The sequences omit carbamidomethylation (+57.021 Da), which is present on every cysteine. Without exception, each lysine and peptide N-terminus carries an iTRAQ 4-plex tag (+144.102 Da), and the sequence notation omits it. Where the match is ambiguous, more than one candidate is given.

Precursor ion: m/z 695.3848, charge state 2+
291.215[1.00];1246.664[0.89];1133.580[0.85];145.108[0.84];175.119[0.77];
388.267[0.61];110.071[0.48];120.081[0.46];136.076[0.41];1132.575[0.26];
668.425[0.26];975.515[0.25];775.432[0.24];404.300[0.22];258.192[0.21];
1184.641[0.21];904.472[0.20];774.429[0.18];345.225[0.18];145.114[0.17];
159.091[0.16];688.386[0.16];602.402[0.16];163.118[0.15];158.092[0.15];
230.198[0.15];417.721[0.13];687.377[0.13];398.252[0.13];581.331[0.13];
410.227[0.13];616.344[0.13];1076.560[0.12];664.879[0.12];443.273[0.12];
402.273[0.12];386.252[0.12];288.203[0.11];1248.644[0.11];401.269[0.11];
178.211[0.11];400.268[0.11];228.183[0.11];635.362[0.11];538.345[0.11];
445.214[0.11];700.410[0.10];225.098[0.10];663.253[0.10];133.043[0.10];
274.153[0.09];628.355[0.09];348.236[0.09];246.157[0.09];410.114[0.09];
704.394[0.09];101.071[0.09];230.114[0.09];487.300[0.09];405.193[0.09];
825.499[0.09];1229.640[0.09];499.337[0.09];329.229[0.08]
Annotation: 145.108 cleaved tag, 158.092 y1-NH3, 175.119 y1, 230.114 int GTA, 230.198 a1, 258.192 b1, 288.203 y2, 345.225 y3, 388.267 a3, 398.252 b3-H2O, 487.300 b4, 616.344 b5, 687.377 b6, 774.429 y7, 1132.575 y11
Match: IGTAEAMNLGIR
Chance of being right: 99%
Modified residues: only the fixed ones | Precursor error: -1.2 ppm | Explained intensity: 30% | Bonds covered: 7 of 11 | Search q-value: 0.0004 | Measured neutral mass: 1388.755 Da | Peptide ends: one end was not made by the enzyme | Order taken from the database: G2-A4, M7-L9

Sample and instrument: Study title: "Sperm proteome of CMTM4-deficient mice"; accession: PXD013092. Material from Mus musculus was analysed. Experimental condition: material: sperm; itraq mix: Cmtm4 knockout and wild type. Digestion was done with trypsin. Which instrument? Q Exactive.